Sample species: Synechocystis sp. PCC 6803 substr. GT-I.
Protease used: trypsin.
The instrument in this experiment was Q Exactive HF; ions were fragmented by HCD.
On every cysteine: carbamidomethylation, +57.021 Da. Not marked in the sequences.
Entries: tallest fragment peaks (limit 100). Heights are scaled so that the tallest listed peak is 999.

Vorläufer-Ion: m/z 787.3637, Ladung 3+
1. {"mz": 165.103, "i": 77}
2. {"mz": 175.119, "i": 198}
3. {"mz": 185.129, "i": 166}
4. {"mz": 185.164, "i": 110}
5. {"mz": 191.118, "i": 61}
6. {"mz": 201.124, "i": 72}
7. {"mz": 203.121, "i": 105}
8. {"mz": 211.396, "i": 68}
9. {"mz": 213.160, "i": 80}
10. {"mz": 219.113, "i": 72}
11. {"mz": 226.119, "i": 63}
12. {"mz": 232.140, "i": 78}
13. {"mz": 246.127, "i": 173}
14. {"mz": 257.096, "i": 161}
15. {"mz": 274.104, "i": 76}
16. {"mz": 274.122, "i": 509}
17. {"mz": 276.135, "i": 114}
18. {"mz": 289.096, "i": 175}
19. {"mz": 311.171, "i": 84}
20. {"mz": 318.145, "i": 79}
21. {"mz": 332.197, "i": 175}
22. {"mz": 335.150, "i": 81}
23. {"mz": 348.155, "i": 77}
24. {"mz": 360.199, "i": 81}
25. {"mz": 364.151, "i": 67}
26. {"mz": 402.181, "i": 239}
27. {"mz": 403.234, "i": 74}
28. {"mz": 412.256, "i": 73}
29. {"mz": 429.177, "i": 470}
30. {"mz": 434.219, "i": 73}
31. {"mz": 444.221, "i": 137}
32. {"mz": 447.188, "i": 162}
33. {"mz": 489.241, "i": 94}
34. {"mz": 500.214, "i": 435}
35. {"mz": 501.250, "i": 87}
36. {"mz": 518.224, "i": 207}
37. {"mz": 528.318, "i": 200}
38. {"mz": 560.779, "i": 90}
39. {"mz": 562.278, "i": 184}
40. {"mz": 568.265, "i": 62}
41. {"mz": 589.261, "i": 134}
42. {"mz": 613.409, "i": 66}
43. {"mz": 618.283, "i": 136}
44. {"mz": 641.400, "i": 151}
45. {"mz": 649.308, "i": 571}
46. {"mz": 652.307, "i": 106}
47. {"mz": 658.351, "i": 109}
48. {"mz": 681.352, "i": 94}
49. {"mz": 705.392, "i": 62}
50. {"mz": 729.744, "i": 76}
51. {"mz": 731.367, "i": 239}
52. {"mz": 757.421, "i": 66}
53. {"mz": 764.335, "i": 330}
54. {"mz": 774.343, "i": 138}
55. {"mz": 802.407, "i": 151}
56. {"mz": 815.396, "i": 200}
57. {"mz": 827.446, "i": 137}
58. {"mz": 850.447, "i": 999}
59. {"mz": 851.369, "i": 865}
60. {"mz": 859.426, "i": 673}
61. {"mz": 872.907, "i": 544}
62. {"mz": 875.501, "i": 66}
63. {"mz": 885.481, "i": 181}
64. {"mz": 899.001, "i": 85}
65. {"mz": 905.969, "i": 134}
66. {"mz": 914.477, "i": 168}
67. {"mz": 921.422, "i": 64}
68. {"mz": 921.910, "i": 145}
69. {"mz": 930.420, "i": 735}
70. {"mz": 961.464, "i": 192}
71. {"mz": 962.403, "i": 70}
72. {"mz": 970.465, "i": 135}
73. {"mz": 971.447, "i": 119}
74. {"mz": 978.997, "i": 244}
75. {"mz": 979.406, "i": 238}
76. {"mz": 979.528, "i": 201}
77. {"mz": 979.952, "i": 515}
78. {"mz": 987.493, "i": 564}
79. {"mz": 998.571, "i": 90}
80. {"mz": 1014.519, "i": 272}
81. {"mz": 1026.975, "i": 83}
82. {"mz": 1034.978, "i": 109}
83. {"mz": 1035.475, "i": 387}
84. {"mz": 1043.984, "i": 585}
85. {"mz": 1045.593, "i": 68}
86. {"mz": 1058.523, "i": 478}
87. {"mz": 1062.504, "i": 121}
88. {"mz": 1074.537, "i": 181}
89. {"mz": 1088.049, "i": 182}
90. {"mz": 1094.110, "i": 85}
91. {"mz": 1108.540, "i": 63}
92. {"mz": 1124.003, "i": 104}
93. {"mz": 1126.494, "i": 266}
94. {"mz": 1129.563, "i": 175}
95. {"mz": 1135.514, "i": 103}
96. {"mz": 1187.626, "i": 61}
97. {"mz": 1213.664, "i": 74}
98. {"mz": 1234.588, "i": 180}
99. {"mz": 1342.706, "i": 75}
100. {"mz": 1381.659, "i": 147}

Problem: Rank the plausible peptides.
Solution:
- LCQVN[Deamidated]DRFTVFQSDSGAVCR [0.99]

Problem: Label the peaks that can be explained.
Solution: y(8) 851.369 | y(16)++ 930.420 | y(18)++ 1043.984 | y(6) 649.308 | y(15)++ 872.907 | y(17)++ 979.952 | b(2) 274.122 | y(18)-NH3++ 1035.475 | y(7) 764.335 | y(10) 1126.494 | b(3) 402.181 | y(14)++ 815.396 | y(1) 175.119 | y(5) 562.278 | b(10) 1234.588 | a(2) 246.127 | b(11) 1381.659 | y(16)-NH3++ 921.910 | y(17)-NH3++ 971.447 | y(18)-H2O++ 1034.978 | y(19)++ 1124.003 | b(9) 1135.514 | b(4) 501.250 | y(2) 335.150 | y(3) 434.219 | y(9)-NH3 962.403 | y(16)-H2O++ 921.422 | b(9)++ 568.265

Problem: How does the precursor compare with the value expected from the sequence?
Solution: Theoretical m/z = 787.3634, thus error = +0.3 ppm.

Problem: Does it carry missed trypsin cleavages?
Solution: n = 1; after R7.

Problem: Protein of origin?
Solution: Sll1837 protein (sll1837, P73107), residues 102 to 121.